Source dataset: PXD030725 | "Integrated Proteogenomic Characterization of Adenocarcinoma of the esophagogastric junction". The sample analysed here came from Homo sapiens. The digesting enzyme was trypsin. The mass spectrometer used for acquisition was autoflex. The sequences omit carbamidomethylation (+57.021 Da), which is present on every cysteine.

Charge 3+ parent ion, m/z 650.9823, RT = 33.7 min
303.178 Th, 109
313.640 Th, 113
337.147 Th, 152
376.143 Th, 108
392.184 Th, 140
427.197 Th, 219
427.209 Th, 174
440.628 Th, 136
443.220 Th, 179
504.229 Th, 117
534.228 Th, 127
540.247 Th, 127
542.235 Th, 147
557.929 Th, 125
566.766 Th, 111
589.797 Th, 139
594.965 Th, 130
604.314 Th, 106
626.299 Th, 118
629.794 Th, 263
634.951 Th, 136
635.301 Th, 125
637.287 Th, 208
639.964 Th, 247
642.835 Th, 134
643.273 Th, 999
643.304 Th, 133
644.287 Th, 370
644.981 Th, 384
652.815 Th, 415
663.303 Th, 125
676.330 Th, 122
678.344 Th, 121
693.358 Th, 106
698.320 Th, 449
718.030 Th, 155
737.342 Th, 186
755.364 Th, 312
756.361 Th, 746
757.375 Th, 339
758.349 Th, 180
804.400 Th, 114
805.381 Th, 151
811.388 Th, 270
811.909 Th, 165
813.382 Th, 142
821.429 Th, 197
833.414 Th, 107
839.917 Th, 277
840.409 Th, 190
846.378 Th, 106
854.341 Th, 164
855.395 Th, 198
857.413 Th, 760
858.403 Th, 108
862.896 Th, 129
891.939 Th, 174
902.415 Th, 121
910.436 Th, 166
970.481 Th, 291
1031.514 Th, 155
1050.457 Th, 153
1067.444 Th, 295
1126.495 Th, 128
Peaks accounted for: 427.209 = y3 +HDR; 542.235 = y4 +D; 643.273 = y5 +T; 756.361 = y6 +L; 857.413 = y7 +T; 970.481 = y8 +L; 629.794 = y11++ +GAC; 698.320 = y12++ +H; 839.917 = y15++ +GII; 443.220 = b5; 693.358 = b7 +IH; 821.429 = b9 +GA; 676.330 = b7-NH3; 804.400 = b9-NH3; 644.981 = p-H2O+++
Candidate: GNTGIIHGACLTLTDHDR
Certainty: 0.99
Close rivals: none
Mods: only the fixed ones | Calculated mass: 1949.9378 Da | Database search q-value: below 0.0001 | Precursor neutral mass: 1949.925 Da | Stretches of unproven order: G1-T3, G4-I5, G8-A9, H16-R18